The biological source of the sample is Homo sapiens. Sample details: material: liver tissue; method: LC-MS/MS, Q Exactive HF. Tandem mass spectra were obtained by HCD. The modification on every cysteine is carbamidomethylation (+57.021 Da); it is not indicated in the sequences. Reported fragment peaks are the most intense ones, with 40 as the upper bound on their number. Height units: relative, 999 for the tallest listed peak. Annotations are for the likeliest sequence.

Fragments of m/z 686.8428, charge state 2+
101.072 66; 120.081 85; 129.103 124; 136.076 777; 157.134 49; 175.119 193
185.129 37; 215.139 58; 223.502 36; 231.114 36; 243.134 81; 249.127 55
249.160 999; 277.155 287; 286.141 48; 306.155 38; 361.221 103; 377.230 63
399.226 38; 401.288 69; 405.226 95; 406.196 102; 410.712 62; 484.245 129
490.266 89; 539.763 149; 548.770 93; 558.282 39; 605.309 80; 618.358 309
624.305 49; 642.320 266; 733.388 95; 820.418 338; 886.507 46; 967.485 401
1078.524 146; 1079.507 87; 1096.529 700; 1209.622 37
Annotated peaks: 175.119 y1+ +R, 361.221 y3+ +SV, 490.266 y4+ +E, 618.358 y5+ +K, 733.388 y6+ +D, 820.418 y7+ +S, 410.712 y7++, 967.485 y8+ +F, 484.245 y8++, 1096.529 y9+ +E, 548.770 y9++, 1209.622 y10+ +I, 605.309 y10++, 277.155 b2+ +YI, 406.196 b3+ +E, 1078.524 y9-H2O+, 1079.507 y9-NH3+, 539.763 y9-H2O++, 249.160 a2+, 215.139 int. IE-CO, 243.134 int. IE, 120.081 imm(F), 136.076 imm(Y)
Rank 1: YIEFSDKESVR
How sure: 99%
Mods: none
Molecular formula: C61H93N15O21
Error: +2.9 ppm
Share of listed intensity explained: 82%
Protein: Polyadenylate-binding protein 2 (PABPN1, Q86U42)
Location: 217-227
Stretches of unproven order: S9-V10